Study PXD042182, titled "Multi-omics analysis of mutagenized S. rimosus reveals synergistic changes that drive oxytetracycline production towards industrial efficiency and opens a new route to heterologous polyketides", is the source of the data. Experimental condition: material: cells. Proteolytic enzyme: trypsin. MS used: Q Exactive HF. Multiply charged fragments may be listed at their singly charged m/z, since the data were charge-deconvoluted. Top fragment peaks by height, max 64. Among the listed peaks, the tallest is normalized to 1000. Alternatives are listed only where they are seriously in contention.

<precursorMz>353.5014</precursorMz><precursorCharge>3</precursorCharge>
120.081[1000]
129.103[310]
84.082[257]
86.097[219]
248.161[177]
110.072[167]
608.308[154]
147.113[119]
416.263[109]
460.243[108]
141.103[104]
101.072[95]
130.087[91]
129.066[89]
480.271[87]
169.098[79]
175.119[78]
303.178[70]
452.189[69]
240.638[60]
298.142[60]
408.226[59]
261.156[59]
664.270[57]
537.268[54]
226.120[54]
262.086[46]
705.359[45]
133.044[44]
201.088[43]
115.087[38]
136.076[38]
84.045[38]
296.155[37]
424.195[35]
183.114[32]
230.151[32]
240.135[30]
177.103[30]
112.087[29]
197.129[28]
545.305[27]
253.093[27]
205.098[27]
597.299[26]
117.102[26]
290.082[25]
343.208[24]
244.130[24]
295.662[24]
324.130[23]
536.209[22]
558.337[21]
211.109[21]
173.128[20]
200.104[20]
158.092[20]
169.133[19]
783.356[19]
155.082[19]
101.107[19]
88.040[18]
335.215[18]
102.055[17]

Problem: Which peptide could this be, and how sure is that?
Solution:
1. FGAADHPDTK	0.99

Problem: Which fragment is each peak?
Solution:
- y1, 147.113
- y2, 248.161
- y4, 460.243
- y5, 597.299
- b2, 205.098
- y1-H2O, 129.103
- y1-NH3, 130.087
- y2-H2O, 230.151
- a2, 177.103
- int(GAA), 200.104
- int(ADH), 324.130
- Imm-K-NH3, 84.082
- Imm-D, 88.040
- Imm-K, 101.107
- Imm-H, 110.072
- Imm-F, 120.081

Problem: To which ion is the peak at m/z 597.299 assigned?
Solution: Ion y5 is the peak at m/z 597.299: the last 5 residues (HPDTK), charge 1+.

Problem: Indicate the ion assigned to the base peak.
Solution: For m/z 120.081, the assignment is Imm-F: the immonium ion of phenylalanine.

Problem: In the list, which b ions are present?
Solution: b2.

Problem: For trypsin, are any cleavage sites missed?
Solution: Zero missed sites.